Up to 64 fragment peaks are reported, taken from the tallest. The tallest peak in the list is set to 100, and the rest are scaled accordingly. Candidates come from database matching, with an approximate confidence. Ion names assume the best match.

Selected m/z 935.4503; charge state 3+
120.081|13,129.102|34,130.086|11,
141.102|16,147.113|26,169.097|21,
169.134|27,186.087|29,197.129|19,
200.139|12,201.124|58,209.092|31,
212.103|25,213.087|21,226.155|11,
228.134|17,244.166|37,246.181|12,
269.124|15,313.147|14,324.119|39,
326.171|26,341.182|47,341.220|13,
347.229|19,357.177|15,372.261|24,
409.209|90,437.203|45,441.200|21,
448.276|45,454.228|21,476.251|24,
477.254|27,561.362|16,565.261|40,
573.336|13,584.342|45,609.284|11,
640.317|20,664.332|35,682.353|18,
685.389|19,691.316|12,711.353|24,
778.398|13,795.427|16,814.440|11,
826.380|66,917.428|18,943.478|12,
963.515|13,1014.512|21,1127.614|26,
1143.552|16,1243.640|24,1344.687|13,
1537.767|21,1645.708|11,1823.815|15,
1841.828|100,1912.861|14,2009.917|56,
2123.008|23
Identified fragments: {"y1-H2O": 129.102, "y1-NH3": 130.086, "int(PA-CO)": 141.102, "y1": 147.113, "int(PA)": 169.097, "int(PV-CO)": 169.134, "int(PV)": 197.129, "int(QV-CO)": 200.139, "b2-H2O": 209.092, "int(PD)": 213.087, "y2-H2O": 226.155, "int(QV)": 228.134, "y2": 244.166, "b3-H2O": 324.119, "int(PDI)": 326.171, "int(PDK)": 341.182, "int(IQV)": 341.220, "int(DIQ)": 357.177, "y3": 372.261, "b4-H2O": 437.203, "int(PVED)": 441.200, "int(PDIQ)": 454.228, "b5-H2O": 565.261, "y5": 584.342, "int(PAPVED)": 609.284, "b6-H2O": 664.332, "y6": 685.389, "b7-NH3": 778.398, "b7": 795.427, "y8": 943.478, "b9": 963.515, "y9": 1014.512, "y10": 1143.552, "y14": 1645.708, "y16-H2O": 1823.815, "y16": 1841.828, "y17": 1912.861, "y18": 2009.917, "y19": 2123.008}
Likeliest peptide: EPDIQVLPAPVEDEEEAEETPDKPK
How sure: very strong
PTMs: none
Formula: C121H190N28O48
Calculated monoisotopic mass: 2803.3287 Da
Error: +0.1 ppm
Bonds covered: 13 of 24
From protein: Transcription initiation factor TFIID subunit 5 (LOC118273297, A0A2H1X0B5)
Position in protein: 230-254
Organism: Spodoptera frugiperda
Observed mass: 2803.329 Da
Residues whose order the peaks leave open: E1-V6, P10-V11, E12-E15, P21-D22

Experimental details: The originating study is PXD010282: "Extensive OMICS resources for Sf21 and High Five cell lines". Organisms in this study: Spodoptera frugiperda and Trichoplusia ni. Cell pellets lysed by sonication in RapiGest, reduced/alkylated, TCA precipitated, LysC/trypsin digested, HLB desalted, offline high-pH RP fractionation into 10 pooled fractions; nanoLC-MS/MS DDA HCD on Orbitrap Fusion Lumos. Digested with trypsin. Where isotope peaks gave a fragment's charge, it was converted to its singly charged m/z.